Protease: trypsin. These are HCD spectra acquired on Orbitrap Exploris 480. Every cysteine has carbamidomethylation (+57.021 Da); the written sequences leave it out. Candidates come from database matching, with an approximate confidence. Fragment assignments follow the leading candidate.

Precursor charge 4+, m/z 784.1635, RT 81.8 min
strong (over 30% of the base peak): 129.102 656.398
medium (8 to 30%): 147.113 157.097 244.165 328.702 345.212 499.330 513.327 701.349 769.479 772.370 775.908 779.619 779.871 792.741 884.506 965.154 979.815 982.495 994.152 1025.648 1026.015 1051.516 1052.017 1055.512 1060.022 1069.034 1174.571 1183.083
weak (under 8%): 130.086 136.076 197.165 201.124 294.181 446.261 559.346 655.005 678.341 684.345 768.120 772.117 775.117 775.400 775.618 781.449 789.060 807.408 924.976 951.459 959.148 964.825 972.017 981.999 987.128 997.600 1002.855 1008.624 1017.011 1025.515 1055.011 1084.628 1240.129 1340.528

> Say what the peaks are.
129.102 is y1-H2O, 656.398 is y6, 884.506 is y8, 244.165 is y2, 1025.648 is b9, 1183.083 is b21++, 328.702 is y6++, 1060.022 is b19-H2O++, 965.154 is y26+++ M+1, 769.479 is y7, 513.327 is b9++, 147.113 is y1, 1055.512 is y19++ M+1, 1069.034 is b19++, 1174.571 is b21-NH3++, 345.212 is y3, 1026.015 is b18++ M+1, 789.060 is b21+++, 1017.011 is b18-NH3++, 446.261 is y4, 130.086 is y1-NH3, 1084.628 is y10, 1055.011 is y19++, 997.600 is y9, 964.825 is y26+++, 924.976 is b16++, 1025.515 is b18++, 559.346 is y5, 201.124 is internal SI, 981.999 is b17++, 1008.624 is b9-NH3, 655.005 is b17+++

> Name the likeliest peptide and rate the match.
1. KITLRLNSVPEEHTDDNSSIDLPLTTPK	very high

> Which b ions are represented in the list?
b9, b16, b17, b18, b19 and b21.